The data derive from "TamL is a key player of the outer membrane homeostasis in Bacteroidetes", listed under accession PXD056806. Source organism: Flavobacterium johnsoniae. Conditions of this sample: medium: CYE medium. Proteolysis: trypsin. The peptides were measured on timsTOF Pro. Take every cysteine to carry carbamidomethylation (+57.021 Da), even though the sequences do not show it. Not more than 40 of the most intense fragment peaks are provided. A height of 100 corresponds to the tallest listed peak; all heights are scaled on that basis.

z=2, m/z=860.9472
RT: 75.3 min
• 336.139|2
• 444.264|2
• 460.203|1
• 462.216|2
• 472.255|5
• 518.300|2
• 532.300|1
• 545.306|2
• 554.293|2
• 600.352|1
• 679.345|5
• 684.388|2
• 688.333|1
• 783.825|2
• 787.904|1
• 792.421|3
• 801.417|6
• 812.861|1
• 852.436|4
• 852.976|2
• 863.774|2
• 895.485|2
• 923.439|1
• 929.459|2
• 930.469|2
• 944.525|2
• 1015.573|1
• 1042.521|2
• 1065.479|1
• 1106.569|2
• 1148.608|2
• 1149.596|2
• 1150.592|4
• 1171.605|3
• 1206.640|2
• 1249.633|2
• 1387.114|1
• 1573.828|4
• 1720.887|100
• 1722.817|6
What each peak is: 1720.89: precursor, 801.42: b7, 679.35: y5, 472.26: b4, 852.44: precursor-NH3^2, 1573.83: y13, 1171.61: b10, 792.42: y6, 1148.61: y9, 444.26: a4, 930.47: b8 isotope, 929.46: b8, 1249.63: y10, 688.33: b6, 1015.57: y8-H2O
Interpretation: FPNLTDLQIEQFQK, probability 99%
Mods: none
Chemical formula: C79H121N19O24
Intensity explained: 75%
Protein: Ribosomal RNA small subunit methyltransferase G (rsmG, A5FJ42)
Protein's organism: Flavobacterium johnsoniae
Termini: one end was not made by the enzyme
Order not shown by the fragments: P2-L4, Q11-K14